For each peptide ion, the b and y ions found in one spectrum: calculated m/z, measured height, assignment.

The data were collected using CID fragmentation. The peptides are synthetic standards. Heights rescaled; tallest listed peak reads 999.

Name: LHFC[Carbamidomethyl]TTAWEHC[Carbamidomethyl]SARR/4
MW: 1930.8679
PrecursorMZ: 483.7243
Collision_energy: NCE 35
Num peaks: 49
163.768 1 y4+++
166.114 20 y2++
175.119 35 y1
217.111 27 y5+++
245.148 32 y4++
251.150 185 b2
262.798 36 y6+++
279.628 11 b4++
305.812 19 y7+++
325.164 36 y5++
330.152 19 b5++
331.220 15 y2
367.838 204 y8+++
380.676 37 b6++
391.517 208 y9+++
393.693 277 y6++
398.219 144 b3
402.257 24 y3
416.195 41 b7++
425.200 66 y10+++
458.214 405 y7++
481.869 1 b11+++
489.289 6 y4
509.234 16 b8++
510.880 30 b12+++
512.226 45 y12+++
534.559 13 b13+++
551.254 999 y8++
558.249 54 b4
561.249 558 y13+++
573.755 30 b9++
586.773 799 y9++
606.935 84 y14+++
637.296 208 y10++
642.285 35 b10++
649.320 5 y5
659.297 75 b5
687.820 271 y11++
722.300 32 b11++
760.345 43 b6
765.816 6 b12++
767.836 26 y12++
786.379 6 y6
801.335 5 b13++
831.382 65 b7
841.370 1 y13++
909.899 2 y14++
1017.461 9 b8
1146.504 6 b9

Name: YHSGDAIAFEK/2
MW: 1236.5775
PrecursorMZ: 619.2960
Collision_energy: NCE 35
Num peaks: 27
276.155 21 y2
280.609 1 b5++
301.130 627 b2
304.176 1 y5++
316.127 1 b6++
339.695 1 y6++
372.669 3 b7++
388.162 74 b3
397.208 4 y7++
408.188 1 b8++
423.224 45 y3
445.183 6 b4
469.235 1 y9++
494.261 67 y4
546.243 3 b10++
560.210 45 b5
607.345 19 y5
631.247 14 b6
678.382 96 y6
744.331 44 b7
793.409 21 y7
815.368 42 b8
850.430 287 y8
937.463 999 y9
962.437 48 b9
1074.521 18 y10
1091.479 47 b10

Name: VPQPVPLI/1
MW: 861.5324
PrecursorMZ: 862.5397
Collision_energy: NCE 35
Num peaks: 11
245.186 10 y2
325.187 147 b3
342.239 584 y3
422.240 238 b4
441.307 19 y4
521.308 999 b5
538.360 493 y5
618.361 24 b6
666.419 111 y6
731.445 258 b7
763.471 177 y7

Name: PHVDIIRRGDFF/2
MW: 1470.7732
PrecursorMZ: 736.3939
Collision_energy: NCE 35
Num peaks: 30
235.119 70 b2
313.155 10 y2
334.187 26 b3
338.195 3 b6++
399.206 8 y6++
416.245 3 b7++
428.182 6 y3
449.214 101 b4
455.748 4 y7++
485.203 15 y4
494.296 37 b8++
512.290 100 y8++
522.807 19 b9++
562.298 30 b5
569.804 43 y9++
580.320 999 b10++
619.338 29 y10++
641.304 35 y5
653.854 198 b11++
675.382 27 b6
687.867 108 y11++
797.405 10 y6
831.484 22 b7
910.489 10 y7
987.585 4 b8
1023.573 143 y8
1138.600 15 y9
1159.633 6 b10
1237.669 11 y10
1306.702 2 b11

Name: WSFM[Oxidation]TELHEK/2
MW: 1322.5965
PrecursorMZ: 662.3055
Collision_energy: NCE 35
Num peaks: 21
274.119 104 b2
276.155 98 y2
328.174 3 y5++
378.698 2 y6++
413.214 190 y3
421.187 34 b3
452.216 33 y7++
525.750 999 y8++
568.222 94 b4
569.266 384 y9++
589.253 75 b9++
655.341 163 y5
669.270 2 b5
756.389 395 y6
798.313 43 b6
903.424 307 y7
911.397 41 b7
1048.456 200 b8
1050.492 417 y8
1137.525 202 y9
1177.498 137 b9

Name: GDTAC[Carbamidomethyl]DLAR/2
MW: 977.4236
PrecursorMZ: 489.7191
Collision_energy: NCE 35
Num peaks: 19
173.056 35 b2
175.119 101 y1
237.637 1 y4++
246.156 217 y2
274.103 114 b3
317.652 48 y5++
345.140 152 b4
353.171 21 y6++
359.240 85 y3
403.695 551 y7++
461.208 32 y8++
474.267 277 y4
505.171 89 b5
620.198 33 b6
634.298 999 y5
705.335 288 y6
733.282 130 b7
804.319 84 b8
806.383 70 y7

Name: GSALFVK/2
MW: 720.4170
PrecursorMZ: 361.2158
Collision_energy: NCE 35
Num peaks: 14
145.061 260 b2
147.113 103 y1
216.098 48 b3
246.181 76 y2
253.670 1 y4++
289.189 87 y5++
329.182 120 b4
332.705 103 y6++
393.250 272 y3
476.250 55 b5
506.334 380 y4
575.319 133 b6
577.371 999 y5
664.403 1 y6

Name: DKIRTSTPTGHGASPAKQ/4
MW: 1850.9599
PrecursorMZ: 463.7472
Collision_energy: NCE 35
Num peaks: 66
138.089 1 y2++
147.076 106 y1
179.110 1 b3++
205.459 1 b5+++
222.134 36 y4++
234.470 1 b6+++
244.129 36 b2
257.161 22 b4++
265.650 29 y5++
265.808 29 y8+++
268.152 2 b7+++
275.171 40 y2
300.503 3 b8+++
301.169 2 y6++
307.685 13 b5++
329.680 12 y7++
334.186 7 b9+++
346.208 16 y3
350.849 220 y11+++
351.201 220 b6++
353.193 16 b10+++
357.213 28 b3
398.209 27 y8++
398.879 441 b11+++
401.725 141 b7++
413.542 19 y13+++
417.886 415 b12+++
426.720 308 y9++
443.261 221 y4
470.576 138 b14+++
477.244 32 y10++
500.775 11 b9++
502.927 118 b15+++
513.314 37 b4
525.770 497 y11++
526.606 372 b16+++
529.285 155 b10++
530.293 235 y5
536.953 999 y16+++
569.304 87 b17+++
576.294 59 y12++
579.652 52 y17+++
597.815 101 b11++
601.330 57 y6
614.362 16 b5
619.810 16 y13++
626.326 24 b12++
658.352 236 y7
661.844 57 b13++
670.334 26 y14++
701.394 15 b6
705.360 200 b14++
748.384 5 y15++
789.405 512 b16++
795.411 3 y8
802.442 45 b7
852.432 6 y9
853.453 2 b17++
868.974 1 y17++
899.495 1 b8
953.480 2 y10
1000.542 2 b9
1050.533 1 y11
1057.564 4 b10
1194.623 1 b11
1322.681 1 b13

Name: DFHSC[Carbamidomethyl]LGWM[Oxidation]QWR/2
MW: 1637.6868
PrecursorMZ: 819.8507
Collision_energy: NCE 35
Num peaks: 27
263.103 3 b2
361.198 64 y2
400.162 210 b3
409.169 1 b7++
440.200 6 y6++
487.194 111 b4
489.257 117 y3
502.208 5 b8++
575.726 10 b9++
576.758 6 y8++
620.273 23 y9++
636.292 198 y4
647.224 227 b5
688.803 999 y10++
760.308 333 b6
762.337 706 y11++
817.330 2 b7
822.372 10 y5
879.393 654 y6
992.477 261 y7
1003.409 176 b8
1150.444 101 b9
1152.508 360 y8
1239.540 644 y9
1278.503 67 b10
1376.599 19 y10
1464.582 93 b11

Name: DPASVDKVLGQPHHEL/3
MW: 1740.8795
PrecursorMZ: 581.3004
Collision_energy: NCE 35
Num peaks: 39
213.087 98 b2
261.145 30 y2
268.135 12 y4++
284.124 223 b3
316.661 163 y5++
357.177 16 b7++
371.156 140 b4
398.203 156 y3
406.711 51 b8++
409.201 113 y7++
463.253 94 b9++
465.743 113 y8++
470.225 60 b5
491.764 45 b10++
515.277 454 y9++
535.262 61 y4
555.793 186 b11++
585.251 33 b6
604.320 17 b12++
632.315 755 y5
636.838 467 y11++
686.373 791 y12++
713.346 123 b7
729.889 999 y13++
741.378 211 b14++
760.374 48 y6
765.407 552 y14++
805.900 220 b15++
812.415 226 b8
817.395 387 y7
925.499 92 b9
930.479 103 y8
982.520 37 b10
1029.548 87 y9
1110.579 64 b11
1157.643 1 y10
1207.632 1 b12
1272.670 1 y11
1344.691 2 b13

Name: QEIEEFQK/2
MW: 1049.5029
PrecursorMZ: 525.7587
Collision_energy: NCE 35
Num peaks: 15
258.108 147 b2
275.171 78 y2
276.145 16 y4++
340.666 3 y5++
371.193 57 b3
397.208 491 y6++
422.240 483 y3
500.235 31 b4
551.282 999 y4
629.278 24 b5
680.325 852 y5
776.346 20 b6
793.409 421 y6
904.405 38 b7
922.452 19 y7

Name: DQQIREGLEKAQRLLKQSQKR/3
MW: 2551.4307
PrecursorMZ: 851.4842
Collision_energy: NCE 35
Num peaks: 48
244.093 6 b2
303.214 9 y2
321.172 3 b5++
372.151 25 b3
414.204 4 b7++
431.272 8 y3
444.275 3 y7++
470.746 4 b8++
485.235 13 b4
500.817 14 y8++
518.305 34 y4
578.867 17 y9++
599.315 6 b10++
634.833 24 b11++
641.337 36 b5
642.897 25 y10++
646.363 52 y5
678.415 65 y11++
698.863 21 b12++
742.463 404 y12++
770.379 109 b6
774.458 97 y6
776.913 80 b13++
827.401 38 b7
833.455 93 b14++
863.526 26 y14++
887.542 82 y7
889.997 27 b15++
892.037 142 y15++
940.485 37 b8
956.558 170 y16++
1000.626 174 y8
1018.074 57 b17++
1061.590 39 b18++
1069.527 241 b9
1091.151 10 y18++
1125.619 65 b19++
1156.727 6 y9
1189.667 999 b20++
1197.622 47 b10
1268.659 19 b11
1284.786 3 y10
1355.823 5 y11
1396.718 13 b12
1483.918 1 y12
1552.819 2 b13
1665.903 1 b14
1778.987 1 b15

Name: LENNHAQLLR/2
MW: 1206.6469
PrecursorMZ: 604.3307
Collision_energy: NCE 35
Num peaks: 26
175.119 98 y1
243.134 93 b2
288.203 139 y2
304.643 7 b5++
340.162 21 b6++
357.177 47 b3
369.224 159 y6++
401.287 240 y3
404.191 6 b7++
426.246 95 y7++
460.733 20 b8++
471.220 63 b4
483.267 999 y8++
517.275 18 b9++
529.346 455 y4
547.789 232 y9++
600.383 289 y5
608.279 14 b5
679.316 224 b6
737.442 487 y6
807.374 160 b7
851.485 218 y7
920.458 147 b8
965.528 264 y8
1033.542 258 b9
1094.570 12 y9